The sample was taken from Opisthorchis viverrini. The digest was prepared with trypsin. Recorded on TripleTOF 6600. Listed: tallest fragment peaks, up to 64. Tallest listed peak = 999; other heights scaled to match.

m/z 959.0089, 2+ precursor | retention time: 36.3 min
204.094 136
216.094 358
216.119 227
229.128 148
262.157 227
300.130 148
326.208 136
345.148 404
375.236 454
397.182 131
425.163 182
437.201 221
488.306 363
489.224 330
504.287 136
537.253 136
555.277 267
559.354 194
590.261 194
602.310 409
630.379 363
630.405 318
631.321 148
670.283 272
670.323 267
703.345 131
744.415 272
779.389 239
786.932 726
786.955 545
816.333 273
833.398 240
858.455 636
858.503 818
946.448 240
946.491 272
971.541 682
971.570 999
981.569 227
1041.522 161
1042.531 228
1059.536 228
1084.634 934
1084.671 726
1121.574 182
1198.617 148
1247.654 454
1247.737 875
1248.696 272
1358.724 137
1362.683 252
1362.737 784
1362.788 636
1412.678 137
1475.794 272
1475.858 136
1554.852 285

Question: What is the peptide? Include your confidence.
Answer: TNEPLDYLINNAAIISR (99%)

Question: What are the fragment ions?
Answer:
* 971.570 = y9
* 1084.634 = y10
* 1362.737 = y12
* 786.932 = y14++
* 375.236 = y3
* 216.094 = b2
* 630.405 = y6
* 1554.852 = y14-H2O
* 816.333 = b7-NH3
* 1475.794 = y13
* 555.277 = b5
* 946.448 = b8
* 1059.536 = b9
* 559.354 = y5
* 425.163 = b4-NH3
* 1041.522 = b9-H2O
* 300.130 = int NNA
* 1412.678 = b13-NH3